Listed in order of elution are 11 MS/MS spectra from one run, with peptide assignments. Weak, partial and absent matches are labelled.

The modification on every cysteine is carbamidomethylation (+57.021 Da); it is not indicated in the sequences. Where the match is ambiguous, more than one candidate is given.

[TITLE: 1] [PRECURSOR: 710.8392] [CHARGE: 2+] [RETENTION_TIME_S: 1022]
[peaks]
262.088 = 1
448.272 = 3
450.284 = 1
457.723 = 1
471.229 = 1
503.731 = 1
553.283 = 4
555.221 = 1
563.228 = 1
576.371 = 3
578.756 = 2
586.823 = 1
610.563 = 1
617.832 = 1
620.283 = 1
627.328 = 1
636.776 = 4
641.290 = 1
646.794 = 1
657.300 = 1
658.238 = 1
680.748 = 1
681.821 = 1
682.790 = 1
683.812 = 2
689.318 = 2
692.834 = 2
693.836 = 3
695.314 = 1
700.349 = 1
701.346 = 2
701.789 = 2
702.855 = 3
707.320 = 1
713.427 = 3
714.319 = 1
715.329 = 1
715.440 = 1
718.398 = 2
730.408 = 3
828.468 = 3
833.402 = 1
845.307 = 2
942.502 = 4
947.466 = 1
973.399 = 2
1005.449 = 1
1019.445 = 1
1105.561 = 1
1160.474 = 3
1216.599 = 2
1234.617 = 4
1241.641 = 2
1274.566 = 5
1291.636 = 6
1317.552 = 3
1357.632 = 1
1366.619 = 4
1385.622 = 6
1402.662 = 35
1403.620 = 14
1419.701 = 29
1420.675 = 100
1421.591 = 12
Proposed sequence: EGEYNDHKTSLK
Confidence: 90%
Alternative assignments: none
Fragment assignments: 448.272 -> y4 | 576.371 -> y5 | 713.427 -> y6 | 828.468 -> y7 | 942.502 -> y8 | 1105.561 -> y9 | 553.283 -> y9++ | 1234.617 -> y10 | 1291.636 -> y11 | 845.307 -> b7 | 973.399 -> b8 | 1274.566 -> b11 | 1216.599 -> y10-H2O | 1420.675 -> p

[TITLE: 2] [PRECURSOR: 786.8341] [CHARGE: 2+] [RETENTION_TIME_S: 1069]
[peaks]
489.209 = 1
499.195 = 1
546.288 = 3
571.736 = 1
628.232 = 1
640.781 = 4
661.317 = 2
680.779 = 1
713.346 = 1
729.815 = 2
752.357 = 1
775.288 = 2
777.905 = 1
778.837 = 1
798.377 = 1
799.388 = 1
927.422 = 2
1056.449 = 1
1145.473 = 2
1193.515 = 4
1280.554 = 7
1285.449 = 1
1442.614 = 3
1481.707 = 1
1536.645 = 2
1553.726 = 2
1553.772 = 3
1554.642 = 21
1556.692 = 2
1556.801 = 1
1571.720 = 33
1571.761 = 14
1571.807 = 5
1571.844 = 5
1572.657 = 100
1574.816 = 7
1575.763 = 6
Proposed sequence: EYSHEEHDEEIR
Confidence: 90%
Alternative assignments: none
Fragment assignments: 546.288 -> y4 | 661.317 -> y5 | 798.377 -> y6 | 927.422 -> y7 | 1056.449 -> y8 | 1193.515 -> y9 | 1280.554 -> y10 | 640.781 -> y10++ | 775.288 -> b6 | 1285.449 -> b10 | 499.195 -> b4-H2O | 628.232 -> b5-H2O | 1572.657 -> p

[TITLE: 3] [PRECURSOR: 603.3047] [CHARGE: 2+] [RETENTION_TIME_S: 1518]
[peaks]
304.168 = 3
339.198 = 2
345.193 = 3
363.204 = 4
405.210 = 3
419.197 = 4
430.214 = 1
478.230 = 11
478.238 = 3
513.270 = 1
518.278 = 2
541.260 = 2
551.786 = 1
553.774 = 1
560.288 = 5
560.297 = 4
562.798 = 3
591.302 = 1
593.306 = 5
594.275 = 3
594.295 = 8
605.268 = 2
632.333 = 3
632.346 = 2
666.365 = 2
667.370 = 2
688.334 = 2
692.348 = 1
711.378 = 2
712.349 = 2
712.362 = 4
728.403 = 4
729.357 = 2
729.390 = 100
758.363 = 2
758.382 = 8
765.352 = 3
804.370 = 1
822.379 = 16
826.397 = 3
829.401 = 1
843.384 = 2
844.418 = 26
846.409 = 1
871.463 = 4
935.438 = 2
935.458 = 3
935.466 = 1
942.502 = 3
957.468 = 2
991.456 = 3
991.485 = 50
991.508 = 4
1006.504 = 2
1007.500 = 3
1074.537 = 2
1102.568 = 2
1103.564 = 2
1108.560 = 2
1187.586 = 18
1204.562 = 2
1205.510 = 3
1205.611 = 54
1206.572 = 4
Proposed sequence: QAALGGDAM(+15.99)SIR
Confidence: 90%
Alternative assignments: none
Fragment assignments: 593.306 -> y5 | 765.352 -> y7 | 822.379 -> y8 | 935.458 -> y9 | 1006.504 -> y10 | 758.382 -> y8-CH4SO | 804.370 -> y8-H2O | 871.463 -> y9-CH4SO | 942.502 -> y10-CH4SO | 594.295 -> p-H2O++ | 1007.500 -> y10 isotope

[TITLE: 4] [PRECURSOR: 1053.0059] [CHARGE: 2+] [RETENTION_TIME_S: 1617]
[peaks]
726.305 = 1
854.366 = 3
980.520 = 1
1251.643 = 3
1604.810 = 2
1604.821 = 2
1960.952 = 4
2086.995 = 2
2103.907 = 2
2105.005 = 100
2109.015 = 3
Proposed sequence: EQEHMAKFLHMAKDYAR
Confidence: 60%
Alternative assignments: none
Fragment assignments: 1251.643 -> y10 | 854.366 -> b7 | 2105.005 -> p

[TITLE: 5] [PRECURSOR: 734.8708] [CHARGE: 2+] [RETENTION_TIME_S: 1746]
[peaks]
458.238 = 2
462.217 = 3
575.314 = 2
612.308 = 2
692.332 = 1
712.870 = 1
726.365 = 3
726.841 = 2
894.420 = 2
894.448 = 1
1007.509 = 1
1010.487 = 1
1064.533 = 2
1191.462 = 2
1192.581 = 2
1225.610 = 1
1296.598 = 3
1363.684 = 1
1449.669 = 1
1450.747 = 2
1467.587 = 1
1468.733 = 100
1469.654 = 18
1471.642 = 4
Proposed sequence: SRVDSFTTIGEEK
Confidence: 90%
Alternative assignments: none
Fragment assignments: 462.217 -> y4 | 575.314 -> y5 | 1225.610 -> y11 | 458.238 -> b4 | 692.332 -> b6 | 894.420 -> b8 | 1007.509 -> b9 | 1064.533 -> b10 | 1363.684 -> y12-H2O | 726.365 -> p-NH3++

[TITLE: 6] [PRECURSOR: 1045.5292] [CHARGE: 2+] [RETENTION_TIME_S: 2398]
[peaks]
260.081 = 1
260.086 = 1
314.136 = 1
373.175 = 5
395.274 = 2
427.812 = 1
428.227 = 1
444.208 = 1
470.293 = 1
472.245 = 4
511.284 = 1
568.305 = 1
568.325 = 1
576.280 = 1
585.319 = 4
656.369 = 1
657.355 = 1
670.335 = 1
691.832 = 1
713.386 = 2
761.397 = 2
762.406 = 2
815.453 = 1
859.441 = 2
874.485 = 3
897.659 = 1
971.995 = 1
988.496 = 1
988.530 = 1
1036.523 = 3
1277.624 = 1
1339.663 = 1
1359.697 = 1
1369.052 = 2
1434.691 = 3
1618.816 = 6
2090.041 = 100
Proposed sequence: DGSIVLAGTSGEELGKENWK
Confidence: 90%
Alternative assignments: none
Fragment assignments: 576.280 -> y4 | 761.397 -> y6 | 874.485 -> y7 | 1434.691 -> y13 | 1618.816 -> y15 | 859.441 -> y16++ | 260.086 -> b3 | 373.175 -> b4 | 472.245 -> b5 | 585.319 -> b6 | 656.369 -> b7 | 713.386 -> b8 | 1036.523 -> p-H2O++ | 2090.041 -> p

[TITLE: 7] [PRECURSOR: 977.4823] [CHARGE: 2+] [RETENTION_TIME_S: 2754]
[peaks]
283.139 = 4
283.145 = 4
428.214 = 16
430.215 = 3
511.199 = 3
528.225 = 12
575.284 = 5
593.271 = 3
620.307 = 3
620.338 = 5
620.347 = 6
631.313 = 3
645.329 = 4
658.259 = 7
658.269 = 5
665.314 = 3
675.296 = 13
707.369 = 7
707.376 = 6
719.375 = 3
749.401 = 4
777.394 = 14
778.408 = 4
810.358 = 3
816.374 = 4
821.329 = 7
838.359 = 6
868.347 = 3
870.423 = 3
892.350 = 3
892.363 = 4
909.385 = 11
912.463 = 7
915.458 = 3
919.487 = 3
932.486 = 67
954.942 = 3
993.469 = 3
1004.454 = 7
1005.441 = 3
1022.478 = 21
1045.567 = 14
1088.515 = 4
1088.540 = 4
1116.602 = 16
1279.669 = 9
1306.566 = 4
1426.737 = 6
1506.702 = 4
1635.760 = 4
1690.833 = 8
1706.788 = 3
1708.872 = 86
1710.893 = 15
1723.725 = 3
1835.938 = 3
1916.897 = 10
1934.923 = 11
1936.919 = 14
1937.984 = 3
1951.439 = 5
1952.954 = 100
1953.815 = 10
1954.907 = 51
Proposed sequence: MNPGQFYALPQSPQTFK
Confidence: 99%
Alternative assignments: none
Fragment assignments: 620.338 -> y5 | 707.369 -> y6 | 932.486 -> y8 | 1045.567 -> y9 | 1116.602 -> y10 | 1279.669 -> y11 | 1426.737 -> y12 | 1708.872 -> y15 | 528.225 -> b5 | 675.296 -> b6 | 838.359 -> b7 | 909.385 -> b8 | 1022.478 -> b9 | 915.458 -> y8-NH3 | 511.199 -> b5-NH3 | 658.269 -> b6-NH3 | 821.329 -> b7-NH3 | 892.363 -> b8-NH3 | 1004.454 -> b9-H2O | 1005.441 -> b9-NH3 | 810.358 -> a7 | 283.139 -> internal PGQ | 593.271 -> internal PGQFY

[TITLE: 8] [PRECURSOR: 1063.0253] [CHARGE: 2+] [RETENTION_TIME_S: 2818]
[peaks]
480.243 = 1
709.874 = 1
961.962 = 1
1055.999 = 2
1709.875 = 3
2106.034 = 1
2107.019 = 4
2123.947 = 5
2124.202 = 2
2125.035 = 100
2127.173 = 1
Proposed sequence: NWDEVEAMKEATLKEFGK
Confidence: 60%
Alternative assignments: none
Fragment assignments: 480.243 -> y4 | 1709.875 -> y15 | 2125.035 -> p

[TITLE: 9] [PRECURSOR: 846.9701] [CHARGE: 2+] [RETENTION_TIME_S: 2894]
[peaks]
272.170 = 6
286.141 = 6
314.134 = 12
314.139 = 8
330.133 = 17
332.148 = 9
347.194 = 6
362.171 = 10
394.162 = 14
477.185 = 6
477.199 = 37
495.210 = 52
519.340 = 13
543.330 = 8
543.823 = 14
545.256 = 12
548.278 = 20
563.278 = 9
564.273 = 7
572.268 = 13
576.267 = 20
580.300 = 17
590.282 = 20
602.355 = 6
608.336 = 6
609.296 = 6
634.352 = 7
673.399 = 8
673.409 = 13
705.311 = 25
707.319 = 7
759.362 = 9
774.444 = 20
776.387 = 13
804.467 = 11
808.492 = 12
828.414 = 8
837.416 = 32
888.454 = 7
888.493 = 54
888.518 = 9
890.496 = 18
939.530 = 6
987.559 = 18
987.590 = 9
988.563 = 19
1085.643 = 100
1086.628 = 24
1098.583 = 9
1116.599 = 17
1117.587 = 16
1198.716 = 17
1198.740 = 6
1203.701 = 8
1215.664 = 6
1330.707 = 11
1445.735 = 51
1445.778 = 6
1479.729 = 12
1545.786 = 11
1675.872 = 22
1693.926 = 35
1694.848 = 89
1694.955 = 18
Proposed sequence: TTEYLPAIAVDKIMK
Confidence: 99%
Alternative assignments: none
Fragment assignments: 519.340 -> y4 | 634.352 -> y5 | 804.467 -> y7 | 1085.643 -> y10 | 543.330 -> y10++ | 1198.716 -> y11 | 332.148 -> b3 | 495.210 -> b4 | 776.387 -> b7 | 314.134 -> b3-H2O | 477.199 -> b4-H2O | 590.282 -> b5-H2O | 286.141 -> internal AVD | 394.162 -> internal TEY

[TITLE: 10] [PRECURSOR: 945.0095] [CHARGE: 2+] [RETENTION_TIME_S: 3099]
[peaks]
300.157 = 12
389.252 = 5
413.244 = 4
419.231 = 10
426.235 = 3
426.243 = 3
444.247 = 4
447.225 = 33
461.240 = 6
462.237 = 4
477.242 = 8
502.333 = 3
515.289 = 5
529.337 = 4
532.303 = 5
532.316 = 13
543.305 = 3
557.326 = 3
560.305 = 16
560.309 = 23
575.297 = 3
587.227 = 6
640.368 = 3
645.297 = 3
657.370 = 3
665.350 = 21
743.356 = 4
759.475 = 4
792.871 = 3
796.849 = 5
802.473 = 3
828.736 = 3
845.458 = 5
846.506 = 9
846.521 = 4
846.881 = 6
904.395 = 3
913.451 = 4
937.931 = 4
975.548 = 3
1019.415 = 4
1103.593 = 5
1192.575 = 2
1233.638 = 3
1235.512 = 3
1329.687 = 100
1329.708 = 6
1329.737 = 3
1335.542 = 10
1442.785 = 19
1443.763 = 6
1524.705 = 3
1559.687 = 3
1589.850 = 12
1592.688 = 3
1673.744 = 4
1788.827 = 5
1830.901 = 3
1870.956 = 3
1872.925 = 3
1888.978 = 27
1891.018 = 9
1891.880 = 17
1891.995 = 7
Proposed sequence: AEVFLPEQESGSLILTR
Confidence: 99%
Alternative assignments: none
Fragment assignments: 389.252 -> y3 | 502.333 -> y4 | 759.475 -> y7 | 846.506 -> y8 | 975.548 -> y9 | 1103.593 -> y10 | 1329.708 -> y12 | 665.350 -> y12++ | 1442.785 -> y13 | 1589.850 -> y14 | 300.157 -> b3 | 447.225 -> b4 | 560.309 -> b5 | 657.370 -> b6 | 543.305 -> y10-H2O++ | 419.231 -> a4 | 532.316 -> a5

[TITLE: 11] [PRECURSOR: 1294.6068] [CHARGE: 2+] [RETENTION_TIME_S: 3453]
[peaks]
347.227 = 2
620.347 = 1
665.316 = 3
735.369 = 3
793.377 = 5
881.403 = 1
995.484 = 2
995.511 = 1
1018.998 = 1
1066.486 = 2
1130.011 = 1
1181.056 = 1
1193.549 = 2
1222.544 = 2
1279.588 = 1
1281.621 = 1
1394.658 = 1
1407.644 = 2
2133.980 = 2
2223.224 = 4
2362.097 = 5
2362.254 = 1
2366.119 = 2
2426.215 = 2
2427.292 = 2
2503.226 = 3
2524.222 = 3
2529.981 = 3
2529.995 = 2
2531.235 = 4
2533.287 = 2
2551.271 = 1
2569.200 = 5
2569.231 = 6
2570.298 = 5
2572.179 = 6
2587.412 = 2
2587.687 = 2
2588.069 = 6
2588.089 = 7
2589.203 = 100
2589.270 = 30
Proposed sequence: FTSSEIQSWQNVGEM(+15.99)IDCIVTK
Confidence: 90%
Alternative assignments: none
Fragment assignments: 347.227 -> y3 | 620.347 -> y5 | 735.369 -> y6 | 995.484 -> y8 | 1394.658 -> y12 | 1018.998 -> y17++ | 665.316 -> b6 | 793.377 -> b7 | 1066.486 -> b9 | 1407.644 -> b12

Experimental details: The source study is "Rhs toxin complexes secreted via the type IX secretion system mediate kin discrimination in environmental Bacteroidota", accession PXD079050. The sample material stems from Chryseobacterium nematophagum. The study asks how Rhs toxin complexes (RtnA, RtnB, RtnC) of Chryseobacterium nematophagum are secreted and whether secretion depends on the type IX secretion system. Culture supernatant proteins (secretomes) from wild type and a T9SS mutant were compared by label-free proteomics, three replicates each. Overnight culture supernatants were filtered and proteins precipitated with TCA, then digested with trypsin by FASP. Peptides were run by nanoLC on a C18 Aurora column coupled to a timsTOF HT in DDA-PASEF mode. Sample details: material: culture supernatant (secreted proteins); time: overnight culture; extract: TCA precipitation. The digest was prepared with trypsin. MS/MS acquired on timsTOF HT.